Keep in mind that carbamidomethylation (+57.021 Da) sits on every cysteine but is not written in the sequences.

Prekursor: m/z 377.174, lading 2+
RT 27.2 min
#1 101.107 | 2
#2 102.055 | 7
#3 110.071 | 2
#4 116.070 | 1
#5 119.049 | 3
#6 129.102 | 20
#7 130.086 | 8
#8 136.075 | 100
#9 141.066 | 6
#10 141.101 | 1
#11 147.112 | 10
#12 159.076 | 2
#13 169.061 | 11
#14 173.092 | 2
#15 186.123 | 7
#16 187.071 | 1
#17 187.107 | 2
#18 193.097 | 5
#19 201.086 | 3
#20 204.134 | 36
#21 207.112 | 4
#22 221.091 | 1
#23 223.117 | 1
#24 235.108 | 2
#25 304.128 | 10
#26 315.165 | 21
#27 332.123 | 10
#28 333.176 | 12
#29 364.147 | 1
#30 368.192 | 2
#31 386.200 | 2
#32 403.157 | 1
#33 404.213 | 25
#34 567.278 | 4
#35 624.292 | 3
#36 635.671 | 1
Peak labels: 147.112 -> y1+ +K | 204.134 -> y2+ +G | 333.176 -> y3+ +E | 404.213 -> y4+ +A | 567.278 -> y5+ +Y | 624.292 -> y6+ +G | 187.071 -> b2+ +EG | 129.102 -> y1-H2O+ | 130.086 -> y1-NH3+ | 186.123 -> y2-H2O+ | 187.107 -> y2-NH3+ | 315.165 -> y3-H2O+ | 386.200 -> y4-H2O+ | 169.061 -> b2-H2O+ | 332.123 -> b3-H2O+ | 403.157 -> b4-H2O+ | 102.055 -> a1+ | 159.076 -> a2+ | 173.092 -> internal AE-CO | 193.097 -> internal GY-CO | 201.086 -> internal AE | 207.112 -> internal YA-CO | 221.091 -> internal GY | 235.108 -> internal YA | 364.147 -> internal YAE | 101.107 -> imm(K) | 136.075 -> imm(Y)
Possible sequences:
1. EGYAEGK	almost certain, 99%
Modifications: none; Molecular formula: C32H48N8O13; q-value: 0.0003; From protein: Peptidyl-prolyl cis-trans isomerase FKBP7 (FKBP7, Q9Y680); Protein positions: 122-128; Protein's organism: Homo sapiens; Observed mass: 752.333 Da

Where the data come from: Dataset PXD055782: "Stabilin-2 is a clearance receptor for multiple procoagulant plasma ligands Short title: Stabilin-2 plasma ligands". Organism(s): Homo sapiens. The sample: material: cultured cells incubated with human plasma; treatment: human plasma and biotin (TurboID proximity labeling); extract: streptavidin pull-down of biotinylated proteins. Protease for the digest: trypsin. Instrument used: Q Exactive. Fragmentation used: HCD.